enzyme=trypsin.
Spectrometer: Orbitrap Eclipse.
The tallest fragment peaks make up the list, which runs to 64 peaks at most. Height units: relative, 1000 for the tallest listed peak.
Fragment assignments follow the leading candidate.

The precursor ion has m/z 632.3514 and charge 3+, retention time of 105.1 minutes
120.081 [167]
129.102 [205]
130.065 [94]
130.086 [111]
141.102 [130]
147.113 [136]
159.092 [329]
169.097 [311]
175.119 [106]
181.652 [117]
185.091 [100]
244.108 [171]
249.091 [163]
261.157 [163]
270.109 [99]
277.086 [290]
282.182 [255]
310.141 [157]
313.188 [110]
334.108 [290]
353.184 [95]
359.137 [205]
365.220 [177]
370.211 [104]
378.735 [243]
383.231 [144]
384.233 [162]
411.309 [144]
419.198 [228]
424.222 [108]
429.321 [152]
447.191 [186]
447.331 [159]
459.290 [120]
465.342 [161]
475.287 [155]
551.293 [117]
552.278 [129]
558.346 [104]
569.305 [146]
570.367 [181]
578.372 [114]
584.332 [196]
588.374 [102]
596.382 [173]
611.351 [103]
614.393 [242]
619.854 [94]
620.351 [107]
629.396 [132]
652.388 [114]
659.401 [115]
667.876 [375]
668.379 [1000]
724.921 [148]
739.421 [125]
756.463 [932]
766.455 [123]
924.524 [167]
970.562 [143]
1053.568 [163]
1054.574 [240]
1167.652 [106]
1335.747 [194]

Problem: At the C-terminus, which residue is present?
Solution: The residue is lysine (K).

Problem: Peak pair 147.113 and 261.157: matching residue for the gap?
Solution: A gap of 114.044 fits asparagine (N), residue mass 114.043.

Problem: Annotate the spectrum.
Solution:
147.113,y1
261.157,y2
475.287,y4
588.374,y5
659.401,y6
756.463,y7
378.735,y7++
970.562,y9
370.211,b4
569.305,b7
739.421,b9
129.102,y1-H2O
130.086,y1-NH3
570.367,y5-H2O
353.184,b4-NH3
424.222,b5-NH3
551.293,b7-H2O
552.278,b7-NH3
282.182,int PAL
313.188,int AAVA
359.137,int GWD
383.231,int PALT
159.092,Imm-W

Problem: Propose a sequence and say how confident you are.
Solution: QAAVAAGIGWDVPALTINK
ID confidence: 99%
Also possible: none in contention
Probable second peptide in the scan: M[+15.9949]EGIIPAIESAHAVAGALK, charge 3, m/z 632.01; its peaks: b2 277.086, b3 334.108, b4 447.191, y5 459.290, y7 629.396, y8 766.455, y10 924.524, y11 1053.568